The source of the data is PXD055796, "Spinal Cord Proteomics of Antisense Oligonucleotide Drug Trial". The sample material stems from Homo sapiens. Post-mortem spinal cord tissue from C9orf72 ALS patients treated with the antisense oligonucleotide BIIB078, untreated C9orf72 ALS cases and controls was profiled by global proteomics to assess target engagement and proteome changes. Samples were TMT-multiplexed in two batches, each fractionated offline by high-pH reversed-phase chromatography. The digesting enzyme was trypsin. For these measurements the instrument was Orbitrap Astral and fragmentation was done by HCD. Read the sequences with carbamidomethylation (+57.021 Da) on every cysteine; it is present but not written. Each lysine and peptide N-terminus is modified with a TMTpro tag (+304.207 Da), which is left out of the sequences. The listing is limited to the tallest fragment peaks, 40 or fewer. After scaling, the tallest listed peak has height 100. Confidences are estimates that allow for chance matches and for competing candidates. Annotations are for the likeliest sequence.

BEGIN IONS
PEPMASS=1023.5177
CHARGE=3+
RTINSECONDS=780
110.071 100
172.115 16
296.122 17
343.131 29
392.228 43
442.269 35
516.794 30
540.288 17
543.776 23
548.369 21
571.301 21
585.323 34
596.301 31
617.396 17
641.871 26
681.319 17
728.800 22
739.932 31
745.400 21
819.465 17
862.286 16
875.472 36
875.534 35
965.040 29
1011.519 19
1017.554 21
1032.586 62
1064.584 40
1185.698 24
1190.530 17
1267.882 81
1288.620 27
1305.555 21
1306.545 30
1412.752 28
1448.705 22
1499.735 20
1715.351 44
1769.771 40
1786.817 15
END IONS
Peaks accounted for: y11 1190.530 | y12 1305.555 | y16 1786.817 | b7 1032.586 | b8^2 585.323 | b9^2 641.871 | b11^2 739.932 | y16-17 1769.771 | imm(H) 110.071
Candidates, best first:
1. TPLSDTLHLPVWVDNDGNCAALAER	85%
PTMs: only the fixed ones; Molecular formula: C127[13C]7H211N35[15N]2O43S; Explained intensity: 29%; Bond coverage: 6 of 24; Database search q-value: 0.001; Order taken from the database: T1-L7, P10-V11, W12-V13, N15-R25